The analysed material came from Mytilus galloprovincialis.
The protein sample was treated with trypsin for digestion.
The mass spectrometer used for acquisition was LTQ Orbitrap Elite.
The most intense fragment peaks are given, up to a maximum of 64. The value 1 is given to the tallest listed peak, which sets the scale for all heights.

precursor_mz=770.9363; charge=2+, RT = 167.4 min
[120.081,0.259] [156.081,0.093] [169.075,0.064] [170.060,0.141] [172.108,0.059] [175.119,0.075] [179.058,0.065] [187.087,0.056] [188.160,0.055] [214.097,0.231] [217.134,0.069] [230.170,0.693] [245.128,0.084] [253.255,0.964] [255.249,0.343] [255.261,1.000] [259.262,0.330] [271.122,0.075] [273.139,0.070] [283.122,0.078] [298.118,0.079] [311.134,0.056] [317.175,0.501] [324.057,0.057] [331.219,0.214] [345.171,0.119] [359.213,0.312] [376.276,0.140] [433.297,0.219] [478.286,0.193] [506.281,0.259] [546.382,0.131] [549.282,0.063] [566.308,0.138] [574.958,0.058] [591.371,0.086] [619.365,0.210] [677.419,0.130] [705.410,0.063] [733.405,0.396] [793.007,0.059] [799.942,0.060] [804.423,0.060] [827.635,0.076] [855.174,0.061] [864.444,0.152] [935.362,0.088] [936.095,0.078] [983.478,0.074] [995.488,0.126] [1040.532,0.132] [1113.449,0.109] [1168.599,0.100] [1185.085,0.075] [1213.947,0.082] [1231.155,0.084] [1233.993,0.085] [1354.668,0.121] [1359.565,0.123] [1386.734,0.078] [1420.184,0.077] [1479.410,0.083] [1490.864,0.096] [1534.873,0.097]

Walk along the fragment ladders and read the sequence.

A neutral mass of 1539.858 Da follows from the precursor at m/z 770.9363 with charge 2+.

Start at 19.018 (water plus a proton) and follow the y series from the C-terminus:
y1 376.276: +357.258 = K(+229.16)
y2 433.297: +57.021 = G
y3 546.382: +113.085 = L/I
y4 677.419: +131.037 = M
Final y -> MH+: 863.45 = a gap of unknown composition

From a start of one proton (1.007), the b ions read from the N-terminal end:
b1 359.213: +358.206 = E with the terminal +229.16
b2 506.281: +147.068 = F
b3 619.365: +113.084 = L/I
b4 733.405: +114.040 = N
b5 864.444: +131.039 = M
b6 995.488: +131.044 = M
From the final b ion to the whole peptide (MH+ minus water): 527.37 = a gap of unknown composition

[+229.1629]-EFLNMMLGK[+229.1629] is the matched peptide, and its calculated mass is 1539.856 Da. The ladders do not distinguish L from I.

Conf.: very high
Peak labels:
376.276 y1
433.297 y2
546.382 y3
677.419 y4
359.213 b1
506.281 b2
619.365 b3
733.405 b4
864.444 b5
995.488 b6
331.219 a1
478.286 a2
591.371 a3
705.410 a4
120.081 F immonium
230.170 tag ion